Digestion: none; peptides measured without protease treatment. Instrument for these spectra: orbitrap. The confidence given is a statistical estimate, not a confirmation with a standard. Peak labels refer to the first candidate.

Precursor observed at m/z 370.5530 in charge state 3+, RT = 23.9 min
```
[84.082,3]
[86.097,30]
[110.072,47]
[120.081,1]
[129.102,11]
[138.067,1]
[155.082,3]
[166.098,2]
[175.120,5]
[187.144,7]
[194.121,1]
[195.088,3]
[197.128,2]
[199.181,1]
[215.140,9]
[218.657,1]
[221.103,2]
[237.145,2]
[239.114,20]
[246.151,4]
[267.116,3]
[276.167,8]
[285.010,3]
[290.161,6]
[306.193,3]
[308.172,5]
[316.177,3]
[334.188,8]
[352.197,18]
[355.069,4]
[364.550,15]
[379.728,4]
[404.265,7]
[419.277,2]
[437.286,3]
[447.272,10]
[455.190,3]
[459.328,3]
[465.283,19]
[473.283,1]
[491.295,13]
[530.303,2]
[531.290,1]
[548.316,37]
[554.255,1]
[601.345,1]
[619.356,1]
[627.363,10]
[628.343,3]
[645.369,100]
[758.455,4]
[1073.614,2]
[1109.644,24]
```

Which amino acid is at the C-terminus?
Arginine, R.

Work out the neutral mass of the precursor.
Computed: 1108.637 Da. Method: (m/z − 1.00728) × 3.

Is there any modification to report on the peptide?
No reportable modification.

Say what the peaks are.
175.12 (y1); 276.17 (y2); 404.27 (y3); 491.30 (y4); 246.15 (y4(2+)); 548.32 (y5); 645.37 (y6); 758.46 (y7); 379.73 (y7(2+)); 239.11 (b2); 352.20 (b3); 465.28 (b4); 619.36 (b6); 194.12 (y3-17(2+)); 473.28 (y4-18); 237.15 (y4-18(2+)); 530.30 (y5-18); 531.29 (y5-17); 627.36 (y6-18); 628.34 (y6-17); 221.10 (b2-18); 334.19 (b3-18); 447.27 (b4-18); 601.35 (b6-18); 437.29 (a4); 364.55 (prec-18(3+)); 1109.64 (prec); 155.08 (internal-PG); 187.14 (internal-TI-28); 197.13 (internal-TI-18); 215.14 (internal-TI); 84.08 (imm. K-17); 86.10 (imm. L/I); 110.07 (imm. H)

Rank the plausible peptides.
HTILPGSKTR (firm)

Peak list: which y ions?
y1, y2, y3, y4, y5, y6 and y7.

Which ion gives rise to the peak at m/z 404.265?
The m/z 404.265 peak is y3, meaning the last 3 residues (KTR), charge 1+.